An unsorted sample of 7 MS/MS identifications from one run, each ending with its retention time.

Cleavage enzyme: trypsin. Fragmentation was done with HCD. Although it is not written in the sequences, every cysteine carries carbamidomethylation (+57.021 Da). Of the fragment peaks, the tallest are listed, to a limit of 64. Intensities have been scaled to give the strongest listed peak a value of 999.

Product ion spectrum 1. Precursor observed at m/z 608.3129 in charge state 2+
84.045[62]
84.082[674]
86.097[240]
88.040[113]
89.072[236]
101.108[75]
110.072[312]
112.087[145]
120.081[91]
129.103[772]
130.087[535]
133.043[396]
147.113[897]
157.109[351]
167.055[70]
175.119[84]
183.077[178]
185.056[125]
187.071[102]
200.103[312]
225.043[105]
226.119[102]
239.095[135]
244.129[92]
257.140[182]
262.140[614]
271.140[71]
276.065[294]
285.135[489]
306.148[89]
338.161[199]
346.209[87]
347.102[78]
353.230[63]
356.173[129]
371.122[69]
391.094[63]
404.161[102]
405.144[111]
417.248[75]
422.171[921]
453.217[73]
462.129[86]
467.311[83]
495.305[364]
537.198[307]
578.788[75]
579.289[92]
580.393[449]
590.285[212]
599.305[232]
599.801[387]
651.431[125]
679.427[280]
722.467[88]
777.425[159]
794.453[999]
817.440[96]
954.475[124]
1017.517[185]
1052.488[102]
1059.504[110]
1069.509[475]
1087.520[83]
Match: RPVAAIADCDK [99%]
Assigned peaks: 794.453 b8, 422.171 y3, 147.113 y1, 129.103 y1-18, 84.082 immonium K-17, 262.140 y2, 130.087 y1-17, 1069.509 b10, 133.043 immonium C(cam), 599.801 prec-17^2+, 495.305 b5, 537.198 y4, 276.065 DC internal, 679.427 b7, 86.097 immonium L/I, 599.305 prec-18^2+, 777.425 b8-17, 112.087 immonium R-17, 651.431 a7, 954.475 b9, 88.040 immonium D, 405.144 y3-17, 187.071 AD internal, 404.161 y3-18, 1052.488 b10-17, 244.129 y2-18, 462.129 ADCD internal, 467.311 a5, 347.102 ADC internal, 101.108 immonium K, 353.230 b3, 391.094 DCD internal
Recorded at 13.1 min

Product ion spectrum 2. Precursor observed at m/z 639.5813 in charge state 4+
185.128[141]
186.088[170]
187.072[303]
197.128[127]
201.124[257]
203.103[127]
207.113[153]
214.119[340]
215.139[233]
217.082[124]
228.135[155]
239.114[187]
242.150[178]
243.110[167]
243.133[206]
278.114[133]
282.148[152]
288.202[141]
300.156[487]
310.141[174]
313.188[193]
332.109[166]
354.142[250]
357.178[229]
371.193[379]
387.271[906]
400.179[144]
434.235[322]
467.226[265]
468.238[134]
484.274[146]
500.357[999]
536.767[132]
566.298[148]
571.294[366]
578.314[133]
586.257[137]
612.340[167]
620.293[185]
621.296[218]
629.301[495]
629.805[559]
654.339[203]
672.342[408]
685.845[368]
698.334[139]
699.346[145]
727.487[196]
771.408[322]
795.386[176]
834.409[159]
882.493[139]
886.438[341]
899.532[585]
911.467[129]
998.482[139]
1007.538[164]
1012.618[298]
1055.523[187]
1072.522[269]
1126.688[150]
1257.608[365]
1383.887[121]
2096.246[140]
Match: DALALQIANQFIGQWDVTHATSR [99%]
Assigned peaks: 629.805 y11^2+ isotope, 629.301 y11^2+, 300.156 b3, 672.342 y6, 371.193 b4, 685.845 y12^2+, 571.294 y5, 1257.608 y11, 886.438 y8, 434.235 y4, 771.408 y7, 187.072 b2, 1072.522 y9, 654.339 y6-18, 313.188 ALQ internal, 620.293 y11-18^2+, 612.340 b6, 282.148 b3-18, 484.274 b5, 536.767 y9^2+
Recorded at 89.2 min

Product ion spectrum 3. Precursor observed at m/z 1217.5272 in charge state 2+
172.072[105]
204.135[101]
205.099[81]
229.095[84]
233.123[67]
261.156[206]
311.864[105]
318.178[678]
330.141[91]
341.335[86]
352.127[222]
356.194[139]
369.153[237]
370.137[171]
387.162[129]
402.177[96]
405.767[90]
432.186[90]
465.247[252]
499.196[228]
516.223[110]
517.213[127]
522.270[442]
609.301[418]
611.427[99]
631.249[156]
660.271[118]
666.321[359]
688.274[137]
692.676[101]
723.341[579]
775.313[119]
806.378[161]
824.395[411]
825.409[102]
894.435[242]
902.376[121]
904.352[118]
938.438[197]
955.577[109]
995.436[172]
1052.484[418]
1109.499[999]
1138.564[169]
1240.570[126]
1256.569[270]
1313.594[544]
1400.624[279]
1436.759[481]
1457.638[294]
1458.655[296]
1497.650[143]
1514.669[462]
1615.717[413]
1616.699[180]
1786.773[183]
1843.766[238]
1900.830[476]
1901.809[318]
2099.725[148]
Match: NGGTGFGGGNTGGSGFGGGNTGGSGFGGGK [99%]
Assigned peaks: 1109.499 y14, 318.178 y4, 723.341 y9, 1313.594 y16, 1900.830 y24, 1514.669 y19, 522.270 y6, 609.301 y7, 1052.484 y13, 1615.717 y20, 824.395 y10, 666.321 y8, 1457.638 y18, 1400.624 y17, 1256.569 y15, 465.247 y5, 369.153 b5-18, 261.156 y3, 938.438 y11, 1786.773 y22, 370.137 b5-17, 806.378 y10-18, 631.249 b8-17, 1497.650 y19-17, 688.274 b9-17, 387.162 b5, 517.213 b6-17, 902.376 b11-18, 516.223 b6-18, 172.072 b2, 204.135 y2, 330.141 b4, 229.095 b3, 205.099 GF internal
Recorded at 35.6 min

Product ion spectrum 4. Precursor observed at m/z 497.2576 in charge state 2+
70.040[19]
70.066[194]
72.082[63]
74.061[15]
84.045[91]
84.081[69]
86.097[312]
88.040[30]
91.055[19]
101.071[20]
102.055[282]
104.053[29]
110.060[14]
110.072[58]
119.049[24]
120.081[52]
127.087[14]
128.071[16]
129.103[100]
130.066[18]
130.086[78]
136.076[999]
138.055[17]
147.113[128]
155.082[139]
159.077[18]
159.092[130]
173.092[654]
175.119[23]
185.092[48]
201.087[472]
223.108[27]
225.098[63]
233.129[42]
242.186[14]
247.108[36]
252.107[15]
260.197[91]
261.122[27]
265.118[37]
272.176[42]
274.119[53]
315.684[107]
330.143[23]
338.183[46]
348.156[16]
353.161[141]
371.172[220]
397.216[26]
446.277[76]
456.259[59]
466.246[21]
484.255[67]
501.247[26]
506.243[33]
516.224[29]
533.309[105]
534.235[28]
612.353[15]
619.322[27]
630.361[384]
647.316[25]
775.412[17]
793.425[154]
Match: AEYPSWIK [99%]
Assigned peaks: 136.076 immonium Y, 173.092 a2, 201.087 b2, 630.361 y5, 86.097 immonium L/I, 102.055 immonium E, 371.172 PSW internal, 70.066 immonium P, 793.425 y6, 353.161 PSW-18 internal, 159.092 immonium W, 147.113 y1, 315.684 y5^2+, 533.309 y4, 129.103 y1-18, 84.045 immonium E-18, 260.197 y2, 130.086 y1-17, 446.277 y3, 84.081 immonium K-17, 484.255 PSWI internal, 274.119 SW internal, 185.092 PS internal, 233.129 YP-28 internal, 534.235 YPSW internal, 261.122 YP internal, 397.216 y6^2+, 330.143 YPS-18 internal, 775.412 y6-18, 348.156 YPS internal, 612.353 y5-18, 242.186 y2-18
Recorded at 39.8 min

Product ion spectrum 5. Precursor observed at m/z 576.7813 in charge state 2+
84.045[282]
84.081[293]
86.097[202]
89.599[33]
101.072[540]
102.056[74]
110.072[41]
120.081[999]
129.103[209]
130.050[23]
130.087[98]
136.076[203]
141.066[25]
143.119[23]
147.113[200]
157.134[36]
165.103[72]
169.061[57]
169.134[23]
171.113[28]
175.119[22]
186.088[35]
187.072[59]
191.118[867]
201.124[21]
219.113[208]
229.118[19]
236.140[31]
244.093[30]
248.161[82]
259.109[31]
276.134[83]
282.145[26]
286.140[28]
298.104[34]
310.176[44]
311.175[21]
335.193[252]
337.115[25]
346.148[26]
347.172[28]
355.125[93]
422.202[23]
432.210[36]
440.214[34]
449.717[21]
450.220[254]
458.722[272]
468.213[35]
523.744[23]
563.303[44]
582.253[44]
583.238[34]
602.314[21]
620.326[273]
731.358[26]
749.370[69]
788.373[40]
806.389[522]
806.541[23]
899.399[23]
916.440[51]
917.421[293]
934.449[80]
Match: AFQGEGLDSTK [99%]
Assigned peaks: 120.081 immonium F, 191.118 a2, 101.072 immonium Q, 806.389 y8, 84.081 immonium K-17, 917.421 y9-17, 84.045 immonium E-18, 620.326 y6, 458.722 y9-18^2+, 450.220 y4, 335.193 y3, 129.103 y1-18, 219.113 b2, 86.097 immonium L/I, 147.113 y1, 130.087 y1-17, 276.134 FQ internal, 248.161 y2, 934.449 y9, 102.056 immonium E, 749.370 y7, 187.072 GE internal, 169.061 GE-18 internal, 916.440 y9-18, 563.303 y5, 788.373 y8-18, 432.210 y4-18, 186.088 QG internal, 244.093 GEG internal, 171.113 GL internal, 286.140 GLD internal, 347.172 b3, 731.358 y7-18, 143.119 GL-28 internal, 602.314 y6-18, 201.124 LD-28 internal, 229.118 LD internal
Recorded at 19.8 min

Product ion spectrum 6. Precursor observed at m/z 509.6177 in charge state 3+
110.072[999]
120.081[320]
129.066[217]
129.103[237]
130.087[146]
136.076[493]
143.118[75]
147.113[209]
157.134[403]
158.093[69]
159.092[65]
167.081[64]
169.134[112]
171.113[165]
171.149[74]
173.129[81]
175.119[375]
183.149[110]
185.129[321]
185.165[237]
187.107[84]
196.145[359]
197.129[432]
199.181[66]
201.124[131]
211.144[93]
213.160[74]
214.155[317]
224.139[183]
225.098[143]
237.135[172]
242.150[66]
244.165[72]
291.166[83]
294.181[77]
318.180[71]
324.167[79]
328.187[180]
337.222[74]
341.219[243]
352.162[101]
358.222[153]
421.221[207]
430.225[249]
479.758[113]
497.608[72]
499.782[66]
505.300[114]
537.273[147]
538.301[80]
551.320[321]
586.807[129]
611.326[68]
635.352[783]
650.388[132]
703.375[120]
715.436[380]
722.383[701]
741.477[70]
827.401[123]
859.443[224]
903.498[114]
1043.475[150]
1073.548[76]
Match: QILVDVHSPSIYR [99%]
Assigned peaks: 110.072 immonium H, 635.352 y5, 722.383 y6, 136.076 immonium Y, 175.119 y1, 551.320 b5-18, 214.155 a2, 430.225 y7^2+, 185.165 LV-28 internal, 859.443 y7, 421.221 y7-18^2+, 224.139 b2-18, 328.187 LVD internal, 237.135 VH internal, 537.273 y9^2+, 225.098 HS internal, 650.388 b6-18, 201.124 SI internal, 586.807 y10^2+, 479.758 y8^2+, 352.162 DVH internal, 173.129 SI-28 internal, 538.301 y4, 324.167 VHS internal, 1073.548 y9, 213.160 LV internal, 337.222 b3-18, 318.180 y5^2+, 158.093 y1-17, 242.150 b2
Recorded at 41.2 min

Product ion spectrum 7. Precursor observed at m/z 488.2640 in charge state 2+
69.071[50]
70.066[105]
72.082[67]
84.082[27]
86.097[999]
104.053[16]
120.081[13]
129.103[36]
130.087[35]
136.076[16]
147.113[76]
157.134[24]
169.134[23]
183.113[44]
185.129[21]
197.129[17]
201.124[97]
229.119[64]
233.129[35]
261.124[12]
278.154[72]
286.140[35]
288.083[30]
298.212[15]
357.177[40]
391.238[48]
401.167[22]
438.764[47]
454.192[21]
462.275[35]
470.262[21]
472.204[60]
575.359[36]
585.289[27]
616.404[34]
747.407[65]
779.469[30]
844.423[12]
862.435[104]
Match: IDGDLALMK [99%]
Assigned peaks: 86.097 immonium L/I, 862.435 y8, 201.124 a2, 147.113 y1, 278.154 y2, 747.407 y7, 229.119 b2, 391.238 y3, 357.177 GDLA internal, 129.103 y1-18, 575.359 y5, 286.140 b3, 462.275 y4, 130.087 y1-17, 288.083 DGD internal, 585.289 b6, 84.082 immonium K-17, 157.134 LA-28 internal, 401.167 b4, 185.129 LA internal, 104.053 immonium M, 298.212 LAL internal, 844.423 y8-18, 261.124 y2-17
Recorded at 37.9 min